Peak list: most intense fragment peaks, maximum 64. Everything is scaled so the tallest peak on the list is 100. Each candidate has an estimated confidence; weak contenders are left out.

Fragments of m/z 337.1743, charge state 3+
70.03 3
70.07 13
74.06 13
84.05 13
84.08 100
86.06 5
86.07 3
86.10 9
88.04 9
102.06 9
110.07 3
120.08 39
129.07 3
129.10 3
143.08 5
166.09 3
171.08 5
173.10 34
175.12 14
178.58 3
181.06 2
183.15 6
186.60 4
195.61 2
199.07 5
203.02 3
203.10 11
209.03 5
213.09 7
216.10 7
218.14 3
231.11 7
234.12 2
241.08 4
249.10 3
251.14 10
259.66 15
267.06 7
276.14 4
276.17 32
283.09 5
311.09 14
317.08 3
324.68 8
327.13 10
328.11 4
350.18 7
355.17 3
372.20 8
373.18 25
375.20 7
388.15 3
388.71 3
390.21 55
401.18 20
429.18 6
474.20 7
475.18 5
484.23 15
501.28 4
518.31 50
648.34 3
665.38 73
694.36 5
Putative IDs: {"NTEFKNTR": 0.99}
Modified residues: none; Calculated mass: 1008.4989 Da; Explained intensity: 67%; Bond coverage: 6 of 7; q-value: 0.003; From protein: Vimentin (VIM, P08670); Precursor neutral mass: 1008.501 Da; Order not shown by the fragments: N1-T2
Peak identities: 175.12 [y1], 276.17 [y2], 390.21 [y3], 195.61 [y3(2+)], 518.31 [y4], 259.66 [y4(2+)], 665.38 [y5], 216.10 [b2], 372.20 [y3-H2O], 373.18 [y3-NH3], 186.60 [y3-H2O(2+)], 501.28 [y4-NH3], 251.14 [y4-NH3(2+)], 648.34 [y5-NH3], 324.68 [y5-NH3(2+)], 388.71 [y6-H2O(2+)], 199.07 [b2-NH3], 327.13 [b3-H2O], 328.11 [b3-NH3], 474.20 [b4-H2O], 475.18 [b4-NH3], 74.06 [T immonium], 84.05 [E-H2O immonium], 84.08 [K-NH3 immonium], 102.06 [E immonium], 120.08 [F immonium]

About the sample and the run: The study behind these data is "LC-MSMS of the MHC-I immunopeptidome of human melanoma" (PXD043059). The sample was prepared from Homo sapiens. The sample: extract: MHC class I immunoprecipitated peptides. These are peptides measured without any protease digest. MS/MS acquired on orbitrap.